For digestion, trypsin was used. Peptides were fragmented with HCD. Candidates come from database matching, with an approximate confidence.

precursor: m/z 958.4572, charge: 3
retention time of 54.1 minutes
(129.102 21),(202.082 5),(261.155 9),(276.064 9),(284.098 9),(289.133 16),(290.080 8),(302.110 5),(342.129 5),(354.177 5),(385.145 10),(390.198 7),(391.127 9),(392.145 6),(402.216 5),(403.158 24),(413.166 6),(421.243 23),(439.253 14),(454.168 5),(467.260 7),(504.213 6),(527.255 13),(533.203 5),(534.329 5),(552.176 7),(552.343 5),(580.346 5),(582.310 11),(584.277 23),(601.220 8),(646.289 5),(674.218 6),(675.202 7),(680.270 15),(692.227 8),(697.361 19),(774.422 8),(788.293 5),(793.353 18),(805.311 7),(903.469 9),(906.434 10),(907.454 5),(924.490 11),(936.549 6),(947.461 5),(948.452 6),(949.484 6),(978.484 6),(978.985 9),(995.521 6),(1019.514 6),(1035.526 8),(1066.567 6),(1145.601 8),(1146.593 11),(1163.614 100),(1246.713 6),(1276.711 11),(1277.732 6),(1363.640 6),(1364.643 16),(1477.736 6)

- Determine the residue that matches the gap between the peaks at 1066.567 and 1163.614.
  Spacing 97.047 -> proline (P), residue mass 97.053.

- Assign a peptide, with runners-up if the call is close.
  [Carbamyl]-GSNTC[Carbamidomethyl]ELIFEDC[Carbamidomethyl]KIPAANILGHENK
ID confidence: confident, 99%

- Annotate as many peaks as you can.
  129.102: y1-H2O+, 202.082: internal-SN, 261.155: y2+, 276.064: internal-DC[Carbamidomethyl], 284.098: b3-H2O+, 289.133: internal-C[Carbamidomethyl]K, 290.080: internal-C[Carbamidomethyl]E, 302.110: b3+, 354.177: internal-PAAN, 385.145: b4-H2O+, 390.198: y3+, 391.127: internal-TC[Carbamidomethyl]E, 392.145: internal-FED, 402.216: internal-C[Carbamidomethyl]KI, 403.158: b4+, 467.260: internal-PAANI, 504.213: internal-TC[Carbamidomethyl]EL, 527.255: y4+, 533.203: internal-EDC[Carbamidomethyl]K, 552.176: internal-FEDC[Carbamidomethyl], 580.346: internal-PAANIL, 582.310: y11++, 584.277: y5+, 674.218: b6-H2O+, 675.202: b6-NH3+, 692.227: b6+, 697.361: y6+, 788.293: b7-NH3+, 805.311: b7+, 907.454: y8-NH3+, 924.490: y8+, 978.484: y17++, 978.985: y17++ M+1, 995.521: y9+, 1066.567: y10+, 1145.601: y11-H2O+, 1146.593: y11-NH3+, 1163.614: y11+, 1276.711: y12+

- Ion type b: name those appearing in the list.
  b3, b4, b6 and b7.

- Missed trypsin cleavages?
  Uncut after K13; total 1.